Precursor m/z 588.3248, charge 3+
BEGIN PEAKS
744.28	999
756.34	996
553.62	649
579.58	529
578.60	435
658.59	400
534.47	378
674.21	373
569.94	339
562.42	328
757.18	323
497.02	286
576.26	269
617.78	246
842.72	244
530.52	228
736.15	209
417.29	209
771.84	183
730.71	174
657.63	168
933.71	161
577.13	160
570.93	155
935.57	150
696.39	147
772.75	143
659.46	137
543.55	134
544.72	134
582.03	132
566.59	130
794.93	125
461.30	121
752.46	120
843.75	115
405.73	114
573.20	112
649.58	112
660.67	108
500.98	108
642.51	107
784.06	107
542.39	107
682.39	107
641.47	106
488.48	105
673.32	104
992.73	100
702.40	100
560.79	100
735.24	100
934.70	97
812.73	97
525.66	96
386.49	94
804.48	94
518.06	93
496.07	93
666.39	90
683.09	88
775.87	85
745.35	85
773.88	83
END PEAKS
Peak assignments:
- y4, 530.52
- y5 +Q, 658.59
- y7 +AL, 842.72
- y9^2 +PQ, 534.47
- y13^2, 744.28
- b9, 992.73
- b9^2, 497.02
- b10^2 +L, 553.62
- b12^2 +QL, 674.21
- b13^2 +I, 730.71
- y5 13C, 659.46
- y7 13C, 843.75
Match: LYPHANPQALQLIER
Confidence: firm
Mods: none | Calculated mass: 1761.9526 Da | Mass error: -0.0 ppm | Cleavages seen: 8 of 14 | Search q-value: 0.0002 | Neutral mass: 1761.953 Da

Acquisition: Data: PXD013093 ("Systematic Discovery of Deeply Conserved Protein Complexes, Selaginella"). Source organism: Selaginella moellendorffii. Proteins were proteolysed with trypsin. Acquisition instrument: Orbitrap Fusion Lumos. Fragment m/z values are accurate only to about 0.5.